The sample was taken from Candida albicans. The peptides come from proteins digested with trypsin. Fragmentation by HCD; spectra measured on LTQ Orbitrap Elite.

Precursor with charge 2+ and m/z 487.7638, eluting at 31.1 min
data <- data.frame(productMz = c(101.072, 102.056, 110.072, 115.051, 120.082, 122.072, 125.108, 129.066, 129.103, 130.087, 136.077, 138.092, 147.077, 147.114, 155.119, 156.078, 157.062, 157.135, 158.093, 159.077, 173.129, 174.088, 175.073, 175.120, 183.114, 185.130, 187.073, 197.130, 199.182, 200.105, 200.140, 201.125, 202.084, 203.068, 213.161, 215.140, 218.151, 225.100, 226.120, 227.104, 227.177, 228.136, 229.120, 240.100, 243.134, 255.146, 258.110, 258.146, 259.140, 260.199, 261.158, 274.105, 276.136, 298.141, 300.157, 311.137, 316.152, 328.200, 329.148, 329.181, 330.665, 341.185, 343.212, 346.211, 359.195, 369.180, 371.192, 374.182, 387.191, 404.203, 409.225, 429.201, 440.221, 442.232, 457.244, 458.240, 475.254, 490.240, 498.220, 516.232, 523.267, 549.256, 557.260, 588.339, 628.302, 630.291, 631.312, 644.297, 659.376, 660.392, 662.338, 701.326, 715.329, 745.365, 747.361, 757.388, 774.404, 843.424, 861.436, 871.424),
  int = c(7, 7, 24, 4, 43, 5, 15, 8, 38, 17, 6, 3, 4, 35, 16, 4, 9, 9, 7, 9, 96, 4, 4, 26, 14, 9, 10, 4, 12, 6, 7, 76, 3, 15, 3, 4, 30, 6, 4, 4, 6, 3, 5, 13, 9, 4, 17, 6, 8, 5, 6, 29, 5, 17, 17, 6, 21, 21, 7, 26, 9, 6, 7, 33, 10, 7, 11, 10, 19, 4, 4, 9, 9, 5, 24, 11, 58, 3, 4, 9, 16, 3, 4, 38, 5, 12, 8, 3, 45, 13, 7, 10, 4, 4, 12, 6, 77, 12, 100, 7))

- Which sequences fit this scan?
  LSDAIEQAK
Posterior probability: 0.99

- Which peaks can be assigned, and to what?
  y1+ 147.11
y2+ 218.15
y3+ 346.21
y4+ 475.25
y5+ 588.34
y6+ 659.38
y7+ 774.40
y8+ 861.44
b2+ 201.13
b3+ 316.15
b4+ 387.19
y1-H2O+ 129.10
y1-NH3+ 130.09
y2-H2O+ 200.14
y3-H2O+ 328.20
y3-NH3+ 329.18
y4-H2O+ 457.24
y8-H2O+ 843.42
b2-H2O+ 183.11
b3-H2O+ 298.14
b4-H2O+ 369.18
a2+ 173.13
a4+ 359.20
internal AI-CO 157.14
internal DA-CO 159.08
internal SD-CO 175.07
internal AI 185.13
internal DA 187.07
internal QA 200.11
internal SD 203.07
internal IE-CO 215.14
internal EQ-H2O 240.10
internal IE 243.13
internal EQ 258.11
internal SDA 274.11
internal DAI 300.16
internal EQA-H2O 311.14
internal EQA 329.15
internal IEQ 371.19
internal DAIE 429.20
internal AIEQ 442.23
imm(Q) 101.07
imm(E) 102.06

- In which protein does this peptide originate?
  Multifunctional fusion protein (PUT2, Q5AK46), residues 431 to 439.